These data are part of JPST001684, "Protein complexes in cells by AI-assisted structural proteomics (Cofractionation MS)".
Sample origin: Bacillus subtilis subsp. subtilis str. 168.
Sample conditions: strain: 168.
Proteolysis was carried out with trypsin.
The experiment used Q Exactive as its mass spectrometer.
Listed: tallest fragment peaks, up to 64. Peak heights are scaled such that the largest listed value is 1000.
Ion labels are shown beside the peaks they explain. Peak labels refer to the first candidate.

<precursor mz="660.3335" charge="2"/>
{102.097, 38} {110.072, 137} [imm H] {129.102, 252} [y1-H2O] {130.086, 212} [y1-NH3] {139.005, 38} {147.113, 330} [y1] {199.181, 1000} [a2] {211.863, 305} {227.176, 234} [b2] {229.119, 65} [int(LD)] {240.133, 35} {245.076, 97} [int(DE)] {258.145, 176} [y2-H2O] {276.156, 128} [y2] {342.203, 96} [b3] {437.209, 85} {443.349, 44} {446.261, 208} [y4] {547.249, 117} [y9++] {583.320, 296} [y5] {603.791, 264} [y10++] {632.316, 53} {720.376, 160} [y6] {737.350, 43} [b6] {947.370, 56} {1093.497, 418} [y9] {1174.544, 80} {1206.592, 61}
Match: LLDEEHHGLEK (prob. 99%)
Mods: none
Elemental formula: C57H90N16O20
Bond coverage: 8 of 10
Species: Bacillus subtilis